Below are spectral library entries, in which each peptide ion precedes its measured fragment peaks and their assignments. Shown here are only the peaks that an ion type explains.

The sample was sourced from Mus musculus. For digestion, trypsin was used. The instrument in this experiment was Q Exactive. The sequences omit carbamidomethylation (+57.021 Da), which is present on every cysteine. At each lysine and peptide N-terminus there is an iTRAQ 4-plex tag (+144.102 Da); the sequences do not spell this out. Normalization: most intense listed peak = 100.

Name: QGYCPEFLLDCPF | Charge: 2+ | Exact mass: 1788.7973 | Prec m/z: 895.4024
m/z	height	Ion
120.081	29	immonium F
133.043	12	immonium C(cam)
136.076	17	immonium Y
145.108	23	cleaved tag
263.139	100	y2
273.167	12	b1
330.189	4	b2
374.171	9	int(PEF)
387.133	5	int(CPE)
405.158	6	y3-H2O
423.169	9	y3
465.258	20	a3
493.253	31	b3
625.288	21	a4
653.284	51	b4
851.382	8	a6
879.379	45	b6
998.452	16	a7
1026.448	28	b7
1139.534	7	b8
END
Posterior probability: 99%

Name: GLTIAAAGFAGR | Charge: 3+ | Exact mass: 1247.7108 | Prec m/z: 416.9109
m/z	height	Ion
120.081	75	immonium F
145.108	73	cleaved tag
158.092	28	y1-NH3
175.119	100	y1
197.128	7	int(LT-H2O)
202.129	12	b1
215.114	7	y2-NH3
215.139	7	int(LT)
232.141	10	y2
286.152	11	y3-NH3
287.219	18	a2
303.177	17	y3
315.215	40	b2
388.267	15	a3
398.252	53	b3-H2O
450.245	8	y4
507.267	30	y5
511.335	11	b4-H2O
529.346	15	b4
578.301	16	y6
600.389	18	b5
649.342	8	y7
END
Posterior probability: 99%